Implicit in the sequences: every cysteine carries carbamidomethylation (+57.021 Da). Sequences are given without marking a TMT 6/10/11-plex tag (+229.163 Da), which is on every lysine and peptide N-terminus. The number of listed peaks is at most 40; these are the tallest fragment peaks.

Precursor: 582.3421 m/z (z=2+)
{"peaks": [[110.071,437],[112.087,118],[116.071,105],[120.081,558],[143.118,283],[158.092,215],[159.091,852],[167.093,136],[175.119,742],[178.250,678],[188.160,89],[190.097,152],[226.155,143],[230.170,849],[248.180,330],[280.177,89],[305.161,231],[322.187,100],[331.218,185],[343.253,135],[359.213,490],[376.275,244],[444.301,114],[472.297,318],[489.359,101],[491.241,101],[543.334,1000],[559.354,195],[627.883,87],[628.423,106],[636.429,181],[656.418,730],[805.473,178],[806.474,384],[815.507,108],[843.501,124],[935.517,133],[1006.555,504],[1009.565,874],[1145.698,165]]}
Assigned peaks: imm R-NH3 = 112.087; imm F = 120.081; y1-NH3 = 158.092; imm W = 159.091; y1 = 175.119; tag ion = 230.170; y2-NH3 = 305.161; y2 = 322.187; a1 = 331.218; b1 = 359.213; a2 = 444.301; b2 = 472.297; y3-NH3 = 491.241; b3 = 543.334; a4 = 628.423; b4 = 656.418; y6 = 805.473
Peptide candidates: {"EIALWFR": "99%"}
Modifications: only the fixed ones | Molecular formula: C54[13C]4H87N12[15N]O12 | Intensity explained: 55% | Bond coverage: 6 of 6 | From protein: Nucleoside diphosphate kinase 3 (NME3, Q13232) | Position in protein: 146-152 | Observed mass: 1162.670 Da | Order not shown by the fragments: none

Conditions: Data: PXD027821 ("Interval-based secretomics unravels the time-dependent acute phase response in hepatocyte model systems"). The sample under study is from Homo sapiens. Conditions of this sample: material: secretome (cell culture supernatant). Digest: trypsin. Spectra from Q Exactive.